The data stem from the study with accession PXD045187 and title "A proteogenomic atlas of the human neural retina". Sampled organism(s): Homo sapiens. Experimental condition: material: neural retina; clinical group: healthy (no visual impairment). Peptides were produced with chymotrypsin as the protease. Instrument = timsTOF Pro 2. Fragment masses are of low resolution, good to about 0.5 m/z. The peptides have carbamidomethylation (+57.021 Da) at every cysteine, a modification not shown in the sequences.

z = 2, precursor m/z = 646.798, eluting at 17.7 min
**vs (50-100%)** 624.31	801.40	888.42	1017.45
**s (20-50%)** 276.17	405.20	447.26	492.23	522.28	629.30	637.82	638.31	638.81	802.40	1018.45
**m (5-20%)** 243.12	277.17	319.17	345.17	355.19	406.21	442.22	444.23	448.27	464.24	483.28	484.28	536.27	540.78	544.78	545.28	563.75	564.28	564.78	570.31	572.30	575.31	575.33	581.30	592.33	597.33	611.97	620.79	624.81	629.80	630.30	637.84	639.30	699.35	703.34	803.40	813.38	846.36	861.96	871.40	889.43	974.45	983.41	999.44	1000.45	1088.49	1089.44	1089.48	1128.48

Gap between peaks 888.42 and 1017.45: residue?
The spacing of 129.03 matches glutamate (E), whose residue mass is 129.04.

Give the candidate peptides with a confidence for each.
FQESPEQKNW 99%

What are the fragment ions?
276.17 [b2], 319.17 [y2], 405.20 [b3], 406.21 [b3 iso1], 447.26 [y3], 448.27 [y3 iso1], 464.24 [a4], 492.23 [b4], 572.30 [b5-17], 575.33 [y4], 637.82 [p-18(2+)], 801.40 [y6], 802.40 [y6 iso1], 846.36 [b7], 871.40 [y7-17], 888.42 [y7], 889.43 [y7 iso1], 974.45 [b8], 999.44 [y8-18], 1000.45 [y8-17], 1017.45 [y8], 1018.45 [y8 iso1], 1088.49 [b9], 1128.48 [y9-17]